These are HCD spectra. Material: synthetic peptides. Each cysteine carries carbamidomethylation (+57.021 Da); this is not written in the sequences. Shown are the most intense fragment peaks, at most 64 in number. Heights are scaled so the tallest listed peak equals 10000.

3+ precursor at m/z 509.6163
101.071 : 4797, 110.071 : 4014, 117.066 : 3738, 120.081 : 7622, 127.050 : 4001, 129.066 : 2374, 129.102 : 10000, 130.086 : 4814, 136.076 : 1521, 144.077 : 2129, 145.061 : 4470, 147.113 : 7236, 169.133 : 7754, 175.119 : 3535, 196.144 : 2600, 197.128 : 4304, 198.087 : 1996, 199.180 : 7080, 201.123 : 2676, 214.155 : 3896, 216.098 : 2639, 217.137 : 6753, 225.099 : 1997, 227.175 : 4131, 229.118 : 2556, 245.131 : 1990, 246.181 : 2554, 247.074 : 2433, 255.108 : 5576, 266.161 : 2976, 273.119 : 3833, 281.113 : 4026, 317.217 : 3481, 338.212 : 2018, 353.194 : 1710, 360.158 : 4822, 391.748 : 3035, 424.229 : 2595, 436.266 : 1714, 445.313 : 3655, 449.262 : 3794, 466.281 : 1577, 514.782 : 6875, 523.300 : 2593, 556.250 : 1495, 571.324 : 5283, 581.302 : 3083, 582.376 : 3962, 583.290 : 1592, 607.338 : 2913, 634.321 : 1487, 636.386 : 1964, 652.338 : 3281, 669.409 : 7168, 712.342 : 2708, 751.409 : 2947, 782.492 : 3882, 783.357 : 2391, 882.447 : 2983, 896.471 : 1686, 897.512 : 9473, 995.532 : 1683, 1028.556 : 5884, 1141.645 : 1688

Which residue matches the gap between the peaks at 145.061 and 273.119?
The gap amounts to 128.058; the matching residue is glutamine (Q) at residue mass 128.059.

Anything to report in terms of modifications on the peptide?
The answer is no.

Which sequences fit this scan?
GSQILMDLSHKAVK
Match confidence: 0.99

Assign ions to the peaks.
147.113: y1, 246.181: y2, 317.217: y3, 445.313: y4, 582.376: y5, 669.409: y6, 782.492: y7, 391.748: y7^2, 897.512: y8, 449.262: y8^2, 1028.556: y9, 514.782: y9^2, 1141.645: y10, 571.324: y10^2, 145.061: b2, 273.119: b3, 129.102: y1-H2O, 130.086: y1-NH3, 127.050: b2-H2O, 255.108: b3-H2O, 117.066: a2, 198.087: SQ-H2O internal, 199.180: IL-CO internal, 201.123: LS internal, 216.098: SQ internal, 217.137: LM-CO internal, 225.099: SH internal, 227.175: IL internal, 229.118: DL internal, 245.131: LM internal, 247.074: MD internal, 266.161: HK internal, 353.194: SHK internal, 360.158: LMD internal, 424.229: SHKA internal, 436.266: HKAV internal, 466.281: LSHK internal, 101.071: imm(Q), 110.071: imm(H)

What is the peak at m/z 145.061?
It is b2 at m/z 145.061: the first 2 residues (GS), charge 1+.

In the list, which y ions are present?
y1, y2, y3, y4, y5, y6, y7, y8, y9 and y10.